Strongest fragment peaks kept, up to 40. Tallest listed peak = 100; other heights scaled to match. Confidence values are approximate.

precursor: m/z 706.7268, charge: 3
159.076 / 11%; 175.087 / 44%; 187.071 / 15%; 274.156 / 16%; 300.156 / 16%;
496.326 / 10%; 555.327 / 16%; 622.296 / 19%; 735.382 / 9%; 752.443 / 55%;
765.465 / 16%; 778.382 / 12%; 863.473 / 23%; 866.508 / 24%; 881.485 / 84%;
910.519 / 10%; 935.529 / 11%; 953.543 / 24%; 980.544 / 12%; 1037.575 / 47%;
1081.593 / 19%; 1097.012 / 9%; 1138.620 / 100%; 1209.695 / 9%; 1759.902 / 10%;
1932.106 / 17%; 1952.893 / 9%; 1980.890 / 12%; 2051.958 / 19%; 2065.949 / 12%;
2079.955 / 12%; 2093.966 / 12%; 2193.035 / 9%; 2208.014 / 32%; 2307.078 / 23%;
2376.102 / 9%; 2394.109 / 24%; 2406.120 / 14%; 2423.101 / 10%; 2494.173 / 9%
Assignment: DALVRPLTSQGVEGAQHVIK (very strong)
Mods: none
Error: -0.3 ppm
Marked peaks: 159.076 -> a2, 187.071 -> b2, 300.156 -> b3, 496.326 -> y4, 555.327 -> b5, 752.443 -> y7, 765.465 -> b7, 863.473 -> y8-H2O, 866.508 -> b8, 881.485 -> y8, 935.529 -> b9-H2O, 953.543 -> b9, 980.544 -> y9, 1037.575 -> y10, 1081.593 -> b10, 1138.620 -> b11, 1759.902 -> b17, 1932.106 -> y18

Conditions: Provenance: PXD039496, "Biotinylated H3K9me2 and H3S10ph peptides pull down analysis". The sample was prepared from Mus musculus. The sample: strain: EGFP-SSC cell line; material: spermatogonial stem cell lysate; treatment: H3S10ph peptide bait; time: 48 h differentiation co-culture; extract: biotin-streptavidin peptide pull-down, on-bead digest. The protein sample was treated with trypsin for digestion. Instrument of acquisition: Orbitrap Fusion Lumos. These are deconvoluted peaks, so an ion of higher charge, the precursor included, can appear at its 1+ m/z.